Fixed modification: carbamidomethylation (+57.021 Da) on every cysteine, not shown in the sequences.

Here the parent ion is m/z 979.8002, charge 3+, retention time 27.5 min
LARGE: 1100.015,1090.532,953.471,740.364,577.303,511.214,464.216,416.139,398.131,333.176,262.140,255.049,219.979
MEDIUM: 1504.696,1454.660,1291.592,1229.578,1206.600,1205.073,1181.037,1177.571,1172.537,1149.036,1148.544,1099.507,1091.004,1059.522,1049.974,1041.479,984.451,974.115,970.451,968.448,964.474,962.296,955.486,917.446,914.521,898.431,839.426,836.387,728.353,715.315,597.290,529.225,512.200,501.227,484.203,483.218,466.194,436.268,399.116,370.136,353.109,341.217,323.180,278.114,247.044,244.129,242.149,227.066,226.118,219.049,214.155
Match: EDGNILGHKLEYNYNSHNVYIMADK
Posterior probability: 0.99
PTMs: none; Formula: C129H193N35O42S; Monoisotopic mass: 2936.3763 Da; Matched intensity: 66%; Bonds covered: 17 of 24; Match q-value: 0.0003; Protein's organism: Aequorea victoria; Order not fixed by the main ion series: E1-N4, G7-H8, L10-E11, Y12-N13, D24-K25
Fragment assignments: [(227.07, "b2-H2O+"), (244.13, "y2-H2O+"), (262.14, "y2+"), (278.11, "int YN"), (323.18, "int GHK"), (333.18, "y3+"), (341.22, "int NIL"), (398.13, "b4-H2O+"), (399.12, "b4-NH3+"), (416.14, "b4+"), (436.27, "int LGHK"), (464.22, "y4+"), (501.23, "a5+"), (511.21, "b5-H2O+"), (512.20, "b5-NH3+"), (529.23, "b5+"), (577.30, "y5+"), (740.36, "y6+"), (836.39, "b8+"), (839.43, "y7+"), (953.47, "y8+"), (964.47, "b9+"), (974.12, "precursor-NH3+++"), (984.45, "b17-NH3++"), (1041.48, "b18-NH3++"), (1049.97, "b18++"), (1090.53, "y9+"), (1091.00, "b19-NH3++"), (1099.51, "b19++"), (1100.02, "b19++ iso1"), (1148.54, "y19++"), (1149.04, "y19++ iso1"), (1172.54, "b20-NH3++"), (1177.57, "y10+"), (1181.04, "b20++"), (1205.07, "y20++"), (1206.60, "b11+"), (1291.59, "y11+"), (1454.66, "y12+")]

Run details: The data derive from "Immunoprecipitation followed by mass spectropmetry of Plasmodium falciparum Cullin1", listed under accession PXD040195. Sample from Plasmodium falciparum 3D7. Recorded for this sample: material: parasite lysate (asexual erythrocytic stages); genotype: GFP-expressing control; treatment: GFP-Trap immunoprecipitation; time: asynchronous culture; medium: RPMI 1640-albumax with human erythrocytes; extract: GFP-Trap eluate, in-gel tryptic digest. The peptides result from digestion with trypsin. Setup: Q Exactive HF, HCD.